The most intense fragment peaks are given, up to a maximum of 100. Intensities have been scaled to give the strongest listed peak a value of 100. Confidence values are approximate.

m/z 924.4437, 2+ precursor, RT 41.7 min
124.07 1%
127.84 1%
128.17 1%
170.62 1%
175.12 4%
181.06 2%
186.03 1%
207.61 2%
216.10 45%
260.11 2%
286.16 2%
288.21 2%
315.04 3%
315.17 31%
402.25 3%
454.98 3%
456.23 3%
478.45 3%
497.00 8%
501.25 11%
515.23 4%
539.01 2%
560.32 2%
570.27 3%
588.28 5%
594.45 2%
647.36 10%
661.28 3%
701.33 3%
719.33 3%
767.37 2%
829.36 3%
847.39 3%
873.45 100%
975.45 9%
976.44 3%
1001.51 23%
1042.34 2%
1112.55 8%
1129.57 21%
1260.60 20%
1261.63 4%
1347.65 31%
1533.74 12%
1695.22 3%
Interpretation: SQVWSMQQPESSANIR (prob. 0.99)
Formula: C77H122N24O27S; Theoretical neutral mass: 1846.8632 Da; Share of listed intensity explained: 87%; Species: Homo sapiens; Observed mass: 1846.873 Da; Order not fixed by the main ion series: S1-Q2, P9-E10, S12-A13
What each peak is: 175.12 -> y1 +R; 288.21 -> y2 +I; 402.25 -> y3 +N; 560.32 -> y5 +SA; 647.36 -> y6 +S; 873.45 -> y8 +PE; 1001.51 -> y9 +Q; 1129.57 -> y10 +Q; 1260.60 -> y11 +M; 1347.65 -> y12 +S; 1533.74 -> y13 +W; 767.37 -> y13++; 216.10 -> b2 +SQ; 315.17 -> b3 +V; 501.25 -> b4 +W; 588.28 -> b5 +S; 719.33 -> b6 +M; 847.39 -> b7 +Q; 975.45 -> b8 +Q; 1112.55 -> y10-NH3; 570.27 -> b5-H2O; 701.33 -> b6-H2O; 260.11 -> internal MQ; 286.16 -> internal VW

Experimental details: Sample from Homo sapiens. Fragmentation technique: HCD.